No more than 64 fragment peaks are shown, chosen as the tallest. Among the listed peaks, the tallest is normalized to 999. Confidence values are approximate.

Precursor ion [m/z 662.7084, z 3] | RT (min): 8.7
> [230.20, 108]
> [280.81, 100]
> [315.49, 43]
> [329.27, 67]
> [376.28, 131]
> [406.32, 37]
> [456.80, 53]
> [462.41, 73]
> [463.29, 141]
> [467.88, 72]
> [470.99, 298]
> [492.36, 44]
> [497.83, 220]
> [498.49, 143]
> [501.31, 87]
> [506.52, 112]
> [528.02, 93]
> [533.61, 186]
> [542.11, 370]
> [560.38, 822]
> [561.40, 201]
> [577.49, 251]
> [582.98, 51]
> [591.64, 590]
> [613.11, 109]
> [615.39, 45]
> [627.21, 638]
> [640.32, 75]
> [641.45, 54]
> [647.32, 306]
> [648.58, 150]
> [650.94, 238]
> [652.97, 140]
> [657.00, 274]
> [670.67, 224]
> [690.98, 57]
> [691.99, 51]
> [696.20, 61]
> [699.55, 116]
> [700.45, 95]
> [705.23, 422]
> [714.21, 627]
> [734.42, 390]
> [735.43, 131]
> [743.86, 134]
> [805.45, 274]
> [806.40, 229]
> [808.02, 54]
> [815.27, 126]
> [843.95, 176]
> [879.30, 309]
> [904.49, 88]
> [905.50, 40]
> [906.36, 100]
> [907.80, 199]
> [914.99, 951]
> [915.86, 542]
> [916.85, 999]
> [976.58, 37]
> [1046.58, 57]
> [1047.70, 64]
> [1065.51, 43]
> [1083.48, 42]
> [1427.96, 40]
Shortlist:
  [+229.1629]-AAERPGEAAVASSPSK[+229.1629]: 99%
Formula: C79[13C]8H146N22[15N]2O28 | Monoisotopic mass: 1985.0947 Da | Cleavages seen: 14 of 15 | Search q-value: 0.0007 | From protein: Myristoylated alanine-rich C-kinase substrate (MARCKS, P29966) | Protein positions: 15-30 | Organism: Homo sapiens | Measured neutral mass: 1985.103 Da | Specificity: one end was not made by the enzyme | Stretches of unproven order: P5-G6
Fragment matches:
376.28 y1 +K[+229.1629]
463.29 y2 +S
560.38 y3 +P
280.81 y3++
647.32 y4 +S
734.42 y5 +S
805.45 y6 +A
904.49 y7 +V
1046.58 y9 +AA
743.86 y13++
808.02 y14++ +E
843.95 y15++ +A
501.31 b3 +[+229.1629]-AAE
329.27 b4++ +R
406.32 b6++ +PG
470.99 b7++ +E
506.52 b8++ +A
542.11 b9++ +A
591.64 b10++ +V
627.21 b11++ +A
670.67 b12++ +S
714.21 b13++ +S
640.32 b4-NH3
1065.51 b9-NH3
561.40 y3 isotope
735.43 y5 isotope
905.50 y7 isotope

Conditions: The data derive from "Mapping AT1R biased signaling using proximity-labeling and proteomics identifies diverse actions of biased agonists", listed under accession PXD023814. The sample was obtained from Homo sapiens. Sample details: material: cells (streptavidin-enriched proximity-labeled proteins); genotype: doxycycline-inducible AT1R-APEX overexpression; extract: biotin-streptavidin enrichment; method: TMT multiplexed labeling, Orbitrap. Proteins were proteolysed with trypsin. Fragmentation | CID. MS2 resolution: low (0.5 m/z tolerance).